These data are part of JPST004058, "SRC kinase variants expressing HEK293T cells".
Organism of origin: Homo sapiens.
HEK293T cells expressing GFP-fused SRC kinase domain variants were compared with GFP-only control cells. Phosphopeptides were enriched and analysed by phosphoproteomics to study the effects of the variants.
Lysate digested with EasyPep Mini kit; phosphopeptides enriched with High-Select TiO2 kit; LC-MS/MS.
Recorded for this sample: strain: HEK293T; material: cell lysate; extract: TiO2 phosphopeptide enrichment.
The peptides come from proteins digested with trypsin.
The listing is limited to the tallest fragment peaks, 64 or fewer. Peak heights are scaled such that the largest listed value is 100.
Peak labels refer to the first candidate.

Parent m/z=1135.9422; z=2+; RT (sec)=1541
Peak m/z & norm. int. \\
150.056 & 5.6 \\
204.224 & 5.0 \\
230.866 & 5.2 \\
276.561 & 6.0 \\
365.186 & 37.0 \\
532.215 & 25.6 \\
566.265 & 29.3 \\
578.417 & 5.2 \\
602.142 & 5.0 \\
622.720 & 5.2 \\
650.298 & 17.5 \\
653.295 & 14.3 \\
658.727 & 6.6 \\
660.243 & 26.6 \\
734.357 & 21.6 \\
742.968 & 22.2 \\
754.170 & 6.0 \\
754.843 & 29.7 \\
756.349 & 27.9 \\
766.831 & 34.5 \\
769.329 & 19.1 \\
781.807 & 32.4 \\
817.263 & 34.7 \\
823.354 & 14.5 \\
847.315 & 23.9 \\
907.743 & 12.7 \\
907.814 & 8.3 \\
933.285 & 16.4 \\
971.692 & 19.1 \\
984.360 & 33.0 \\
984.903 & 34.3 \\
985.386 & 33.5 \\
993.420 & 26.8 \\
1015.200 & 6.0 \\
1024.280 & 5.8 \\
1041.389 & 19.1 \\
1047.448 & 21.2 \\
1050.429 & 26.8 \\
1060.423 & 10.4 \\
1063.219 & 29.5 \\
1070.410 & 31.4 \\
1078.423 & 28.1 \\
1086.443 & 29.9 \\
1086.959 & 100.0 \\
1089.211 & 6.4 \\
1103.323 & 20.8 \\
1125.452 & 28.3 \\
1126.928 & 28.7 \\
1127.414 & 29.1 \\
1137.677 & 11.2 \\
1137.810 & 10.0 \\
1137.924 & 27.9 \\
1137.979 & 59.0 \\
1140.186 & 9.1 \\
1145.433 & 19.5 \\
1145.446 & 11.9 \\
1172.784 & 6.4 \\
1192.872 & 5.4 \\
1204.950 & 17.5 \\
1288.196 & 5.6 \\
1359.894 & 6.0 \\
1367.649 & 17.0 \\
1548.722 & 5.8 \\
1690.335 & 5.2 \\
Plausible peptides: not identified